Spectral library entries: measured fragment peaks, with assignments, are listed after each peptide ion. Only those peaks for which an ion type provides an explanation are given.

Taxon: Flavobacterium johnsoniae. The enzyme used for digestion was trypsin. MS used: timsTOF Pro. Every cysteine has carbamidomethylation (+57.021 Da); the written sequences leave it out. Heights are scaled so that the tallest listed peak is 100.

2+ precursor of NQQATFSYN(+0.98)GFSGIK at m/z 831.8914
973.465 100 <y(9)>
1221.585 99 <y(11)>
371.163 82 <b(3)>
723.365 76 <y(7)>
1292.614 72 <y(12)>
1120.523 60 <y(10)>
404.250 55 <y(4)>
543.251 45 <b(5)>
701.827 43 <y(13)-H2O 2+>
608.340 35 <y(6)>
886.421 34 <y(8)>
243.109 31 <b(2)>
442.205 27 <b(4)>
673.289 25 <b(6)-NH3>
672.305 23 <b(6)-H2O>
525.237 17 <b(5)-H2O>
1420.656 17 <y(13)>
591.312 17 <y(6)-NH3>
425.176 14 <b(4)-NH3>
1274.593 14 <y(12)-H2O>
257.124 13 <QQ internal>
Match probability: 98%